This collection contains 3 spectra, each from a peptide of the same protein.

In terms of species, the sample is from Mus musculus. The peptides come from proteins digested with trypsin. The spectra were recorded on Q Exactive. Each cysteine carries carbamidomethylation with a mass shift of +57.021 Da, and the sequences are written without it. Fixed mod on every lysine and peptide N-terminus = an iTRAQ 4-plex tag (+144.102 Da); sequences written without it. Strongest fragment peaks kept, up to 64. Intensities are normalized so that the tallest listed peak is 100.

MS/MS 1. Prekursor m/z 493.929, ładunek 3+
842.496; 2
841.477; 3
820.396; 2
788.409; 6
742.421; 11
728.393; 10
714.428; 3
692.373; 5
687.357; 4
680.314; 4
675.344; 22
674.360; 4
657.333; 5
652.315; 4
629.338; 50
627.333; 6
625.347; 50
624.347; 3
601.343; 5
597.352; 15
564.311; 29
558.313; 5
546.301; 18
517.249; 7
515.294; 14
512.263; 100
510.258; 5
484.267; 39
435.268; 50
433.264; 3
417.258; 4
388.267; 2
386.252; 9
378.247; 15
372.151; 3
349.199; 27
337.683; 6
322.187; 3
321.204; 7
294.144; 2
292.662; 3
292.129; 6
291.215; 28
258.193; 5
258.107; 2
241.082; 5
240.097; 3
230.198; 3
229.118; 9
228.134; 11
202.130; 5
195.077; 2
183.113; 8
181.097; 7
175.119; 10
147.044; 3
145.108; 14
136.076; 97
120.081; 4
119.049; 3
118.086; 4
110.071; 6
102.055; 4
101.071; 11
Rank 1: GFYIYQEGSK (0.99)
Assignments:
imm(Q) 101.071
imm(E) 102.055
imm(F) 120.081
imm(Y) 136.076
tag ion 145.108
b1 202.130
int QE-H2O 240.097
int QE 258.107
y1 291.215
int YQ 292.129
a2 321.204
y5-H2O++ 337.683
b2 349.199
y2 378.247
y3-H2O 417.258
y3 435.268
a3 484.267
b3 512.263
y4-H2O 546.301
y4 564.311
a4 597.352
b4 625.347
y5-H2O 674.360
y5-NH3 675.344
y5 692.373
b5 788.409

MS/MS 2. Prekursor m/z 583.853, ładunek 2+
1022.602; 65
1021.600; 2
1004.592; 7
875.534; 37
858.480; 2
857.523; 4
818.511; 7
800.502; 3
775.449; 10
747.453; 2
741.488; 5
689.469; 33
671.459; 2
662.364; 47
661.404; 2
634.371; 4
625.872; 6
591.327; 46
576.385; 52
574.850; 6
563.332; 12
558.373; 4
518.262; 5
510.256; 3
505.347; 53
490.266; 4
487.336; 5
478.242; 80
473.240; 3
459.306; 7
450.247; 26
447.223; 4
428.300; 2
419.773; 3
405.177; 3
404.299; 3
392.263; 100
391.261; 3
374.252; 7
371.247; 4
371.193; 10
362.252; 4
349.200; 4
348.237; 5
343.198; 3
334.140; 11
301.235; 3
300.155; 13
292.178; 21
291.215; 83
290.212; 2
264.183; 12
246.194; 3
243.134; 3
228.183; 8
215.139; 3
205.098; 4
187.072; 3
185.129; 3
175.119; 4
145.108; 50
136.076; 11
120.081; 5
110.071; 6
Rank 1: FGELALTK (0.99)
Assignments:
imm(F) 120.081
tag ion 145.108
int LA 185.129
int GE 187.072
int LT 215.139
int EL 243.134
a1 264.183
y1 291.215
b1 292.178
int GEL 300.155
b2 349.200
int GELA 371.193
y2-H2O 374.252
y2 392.263
a3 450.247
b3 478.242
y3-H2O 487.336
y3 505.347
y4-H2O 558.373
a4 563.332
parent-H2O++ 574.850
y4 576.385
b4 591.327
a5 634.371
b5 662.364
y5-H2O 671.459
y5 689.469
a6 747.453
b6 775.449
y6-H2O 800.502
y6 818.511
y7-H2O 857.523
b7-H2O 858.480
y7 875.534

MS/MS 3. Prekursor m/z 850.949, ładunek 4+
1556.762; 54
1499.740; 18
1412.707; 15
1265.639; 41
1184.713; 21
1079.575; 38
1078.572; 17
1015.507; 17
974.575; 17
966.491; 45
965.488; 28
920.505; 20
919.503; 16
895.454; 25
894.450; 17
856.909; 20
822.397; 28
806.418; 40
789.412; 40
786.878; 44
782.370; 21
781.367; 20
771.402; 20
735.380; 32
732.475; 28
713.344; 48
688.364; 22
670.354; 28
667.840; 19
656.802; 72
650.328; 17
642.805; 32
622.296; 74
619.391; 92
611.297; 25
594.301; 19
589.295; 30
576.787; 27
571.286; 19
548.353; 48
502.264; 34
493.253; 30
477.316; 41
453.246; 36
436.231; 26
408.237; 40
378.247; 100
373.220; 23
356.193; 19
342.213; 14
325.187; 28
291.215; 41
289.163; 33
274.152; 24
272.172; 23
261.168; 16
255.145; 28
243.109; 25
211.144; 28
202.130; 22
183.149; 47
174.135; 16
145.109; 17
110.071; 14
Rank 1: EVESVTPEHCIFASNTSALPINQIAAVSK (0.99)
Assignments:
imm(H) 110.071
tag ion 145.109
int LP-CO 183.149
int LP 211.144
int NQ 243.109
b1 274.152
y1 291.215
int PIN 325.187
int INQ 356.193
b2 373.220
y2 378.247
int PINQ 453.246
y3 477.316
b3 502.264
y4 548.353
b4-H2O 571.286
b9++ 576.787
b4 589.295
y5 619.391
b10++ 656.802
b5-H2O 670.354
b5 688.364
b11++ 713.344
y6 732.475
b6-H2O 771.402
b12++ 786.878
b6 789.412
b13++ 822.397
b14-H2O++ 856.909
y8 974.575
b8 1015.507
y10 1184.713

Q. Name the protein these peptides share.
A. Trifunctional enzyme subunit alpha, mitochondrial (Hadha, Q8BMS1).

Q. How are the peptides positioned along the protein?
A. FGELALTK (327-334), EVESVTPEHCIFASNTSALPINQIAAVSK (461-489), GFYIYQEGSK (635-644).

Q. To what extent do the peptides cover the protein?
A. 47 of 763 residues covered (6%).